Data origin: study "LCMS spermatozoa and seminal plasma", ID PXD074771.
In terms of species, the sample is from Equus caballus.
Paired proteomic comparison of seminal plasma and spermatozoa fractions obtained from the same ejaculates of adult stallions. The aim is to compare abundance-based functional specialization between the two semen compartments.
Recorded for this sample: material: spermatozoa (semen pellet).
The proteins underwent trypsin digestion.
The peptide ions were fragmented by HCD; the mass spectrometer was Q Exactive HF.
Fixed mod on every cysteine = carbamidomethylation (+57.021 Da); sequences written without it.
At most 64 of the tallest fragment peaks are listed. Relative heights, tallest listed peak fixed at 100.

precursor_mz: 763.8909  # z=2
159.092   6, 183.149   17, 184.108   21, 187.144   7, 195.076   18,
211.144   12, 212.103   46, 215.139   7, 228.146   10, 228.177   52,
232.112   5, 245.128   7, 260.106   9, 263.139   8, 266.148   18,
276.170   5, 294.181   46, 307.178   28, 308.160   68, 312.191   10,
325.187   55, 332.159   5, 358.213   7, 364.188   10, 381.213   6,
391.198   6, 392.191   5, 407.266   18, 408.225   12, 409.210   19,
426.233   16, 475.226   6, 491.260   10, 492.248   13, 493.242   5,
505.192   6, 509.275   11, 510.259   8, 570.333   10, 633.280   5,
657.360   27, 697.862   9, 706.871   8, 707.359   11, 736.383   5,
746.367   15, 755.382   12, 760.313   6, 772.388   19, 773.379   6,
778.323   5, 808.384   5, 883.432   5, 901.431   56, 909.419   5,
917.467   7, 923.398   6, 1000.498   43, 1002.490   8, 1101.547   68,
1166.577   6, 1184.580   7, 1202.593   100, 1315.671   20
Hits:
1) NPLTTVEDSYLFK (0.99)
Mods: none | Mass error: +0.5 ppm | Share of listed intensity explained: 73% | Bonds covered: 11 of 12 | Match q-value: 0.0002 | Residues the ladder does not order: F12-K13
Annotated peaks:
ion	m/z
y10	1202.59
y9	1101.55
b3-NH3	308.16
y7	901.43
b3	325.19
b2	212.10
y2	294.18
y8	1000.50
b3-H2O	307.18
y5	657.36
a2	184.11
y11	1315.67
y6	772.39
b4-NH3	409.21
b2-NH3	195.08
y3	407.27
PL-CO internal	183.15
b4	426.23
b4-H2O	408.23
PL internal	211.14
b5-H2O	509.28
SYL internal	364.19
PLT internal	312.19
y4	570.33
y12-H2O++	697.86
y12++	706.87
b5-NH3	510.26
LT-CO internal	187.14
LT internal	215.14
y10-H2O	1184.58
y2-H2O	276.17